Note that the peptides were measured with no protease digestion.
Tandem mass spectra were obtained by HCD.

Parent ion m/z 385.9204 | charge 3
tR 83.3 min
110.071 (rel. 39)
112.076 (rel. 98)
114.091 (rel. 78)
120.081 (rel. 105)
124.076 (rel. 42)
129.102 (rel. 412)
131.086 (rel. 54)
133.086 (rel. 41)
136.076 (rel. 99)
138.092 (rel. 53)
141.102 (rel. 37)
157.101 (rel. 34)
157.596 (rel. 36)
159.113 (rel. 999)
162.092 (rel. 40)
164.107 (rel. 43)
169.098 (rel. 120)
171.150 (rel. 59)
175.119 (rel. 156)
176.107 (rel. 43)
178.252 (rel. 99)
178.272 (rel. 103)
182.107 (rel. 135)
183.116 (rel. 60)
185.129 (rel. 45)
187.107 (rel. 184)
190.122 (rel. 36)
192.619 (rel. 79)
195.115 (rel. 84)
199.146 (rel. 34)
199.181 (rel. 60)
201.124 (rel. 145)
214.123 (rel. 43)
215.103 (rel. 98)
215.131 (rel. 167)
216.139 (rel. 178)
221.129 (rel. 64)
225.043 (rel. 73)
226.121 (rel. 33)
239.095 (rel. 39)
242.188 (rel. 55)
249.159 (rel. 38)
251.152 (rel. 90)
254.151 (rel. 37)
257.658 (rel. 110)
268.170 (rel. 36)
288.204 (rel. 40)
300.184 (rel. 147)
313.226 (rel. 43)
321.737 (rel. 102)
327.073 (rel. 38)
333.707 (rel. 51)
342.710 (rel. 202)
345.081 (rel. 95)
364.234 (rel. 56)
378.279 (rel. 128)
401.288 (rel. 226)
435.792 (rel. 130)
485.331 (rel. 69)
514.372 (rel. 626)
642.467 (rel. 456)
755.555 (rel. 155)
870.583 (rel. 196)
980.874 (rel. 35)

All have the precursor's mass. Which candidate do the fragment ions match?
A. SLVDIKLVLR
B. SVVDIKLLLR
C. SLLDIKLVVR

The answer is SVVDIKLLLR, option B.

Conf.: 0.99
Marked peaks: a2 159.113 | b2-H2O 169.098 | int. VV-CO 171.150 | y1 175.119 | b2 187.107 | int. VV 199.146 | int. VD 215.103 | int. IK 242.188 | b3-H2O 268.170 | y2 288.204 | y5-NH3++ 313.226 | y5++ 321.737 | y6++ 378.279 | y3 401.288 | y7++ 435.792 | y8++ 485.331 | y4 514.372 | y5 642.467 | y6 755.555 | y7 870.583